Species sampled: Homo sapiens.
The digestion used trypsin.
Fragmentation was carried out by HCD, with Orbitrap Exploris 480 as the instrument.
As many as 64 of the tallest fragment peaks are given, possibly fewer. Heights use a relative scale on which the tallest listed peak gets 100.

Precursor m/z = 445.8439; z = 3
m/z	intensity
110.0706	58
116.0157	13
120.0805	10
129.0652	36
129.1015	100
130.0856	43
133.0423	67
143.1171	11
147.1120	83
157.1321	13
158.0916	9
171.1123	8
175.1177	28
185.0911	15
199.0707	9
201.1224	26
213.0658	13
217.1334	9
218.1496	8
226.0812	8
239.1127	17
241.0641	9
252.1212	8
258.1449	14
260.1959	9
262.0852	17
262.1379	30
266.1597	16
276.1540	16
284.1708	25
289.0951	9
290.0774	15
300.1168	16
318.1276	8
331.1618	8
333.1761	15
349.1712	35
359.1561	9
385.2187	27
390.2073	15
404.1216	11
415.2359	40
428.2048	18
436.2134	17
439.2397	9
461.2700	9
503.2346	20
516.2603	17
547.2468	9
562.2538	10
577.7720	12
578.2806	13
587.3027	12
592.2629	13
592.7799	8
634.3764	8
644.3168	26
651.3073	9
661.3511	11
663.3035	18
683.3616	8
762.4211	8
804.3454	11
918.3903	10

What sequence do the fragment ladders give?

At charge 3+, a precursor m/z of 445.8439 gives a neutral mass of 1334.510 Da.

y ions in order from the C-terminus, measured from water plus a proton (19.018):
y1 147.1120: +128.0942 = K
y2 284.1708: +137.0588 = H
y3 385.2187: +101.0479 = T
y4 516.2603: +131.0416 = M
y5 587.3027: +71.0424 = A
y6 644.3168: +57.0141 = G
y7 804.3454: +160.0286 = C(+57.02)
y8 918.3903: +114.0449 = N
Interval from the last y ion to the full peptide (MH+): 417.13 = an unassigned stretch

The b series is read from the N-terminus and starts from a proton (1.007):
b 129.0652: +128.0579 = tentatively Q, or A + G, order unknown
b 289.0951: +160.0299 = C(+57.02)

Joining the ladders at b 289.0951 and y 918.3903: 129.04 = E

Result: <128.0579>C(cam)ENC(cam)GAMTHK, incomplete where a mass is shown.

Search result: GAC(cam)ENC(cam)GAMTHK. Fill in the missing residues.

Gap 128.0579 -> GA (128.059)
Peptide mass: 1334.517 Da (calculated).

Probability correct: 99%
Interpreted peaks: 110.0706 -> imm. H, 129.0652 -> b2, 129.1015 -> y1-H2O, 130.0856 -> y1-NH3, 133.0423 -> imm. C(cam), 147.1120 -> y1, 266.1597 -> y2-H2O, 284.1708 -> y2, 289.0951 -> b3, 385.2187 -> y3, 404.1216 -> int C(cam)EN, 516.2603 -> y4, 587.3027 -> y5, 644.3168 -> y6, 804.3454 -> y7, 918.3903 -> y8